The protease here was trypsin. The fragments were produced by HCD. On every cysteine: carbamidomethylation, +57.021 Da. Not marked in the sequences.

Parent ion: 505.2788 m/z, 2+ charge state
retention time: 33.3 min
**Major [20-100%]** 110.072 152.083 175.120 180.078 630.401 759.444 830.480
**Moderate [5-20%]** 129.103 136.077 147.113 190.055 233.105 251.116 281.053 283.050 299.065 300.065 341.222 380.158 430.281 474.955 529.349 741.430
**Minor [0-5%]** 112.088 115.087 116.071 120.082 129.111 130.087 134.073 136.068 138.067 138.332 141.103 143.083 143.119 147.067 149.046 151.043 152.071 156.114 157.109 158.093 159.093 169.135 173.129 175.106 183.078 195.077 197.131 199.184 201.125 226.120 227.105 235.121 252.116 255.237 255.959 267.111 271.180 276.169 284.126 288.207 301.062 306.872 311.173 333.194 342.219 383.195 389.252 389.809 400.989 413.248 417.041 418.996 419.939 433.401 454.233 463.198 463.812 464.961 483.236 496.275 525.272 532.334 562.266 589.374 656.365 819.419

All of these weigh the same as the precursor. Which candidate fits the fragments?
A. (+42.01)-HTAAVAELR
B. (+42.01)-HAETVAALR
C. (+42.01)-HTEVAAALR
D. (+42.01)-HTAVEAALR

Answer: B, (+42.01)-HAETVAALR. The counts of b and y ions that match are 4 for A, 10 for B, 5 for C and 6 for D.

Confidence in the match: firm
Matched peaks: Imm-H (110.07) | Imm-R-17 (112.09) | int AA-28 (115.09) | int AA (143.08) | a1 (152.08) | y1-18 (157.11) | y1-17 (158.09) | int TV-28 (173.13) | y1 (175.12) | b1 (180.08) | int TV (201.13) | b2-18 (233.11) | b2 (251.12) | y2-17 (271.18) | y2 (288.21) | y3-17 (342.22) | b3 (380.16) | y4 (430.28) | b4-18 (463.20) | precursor-18^2 (496.28) | y5 (529.35) | b5-18 (562.27) | y6 (630.40) | y7-18 (741.43) | y7 (759.44) | y8 (830.48)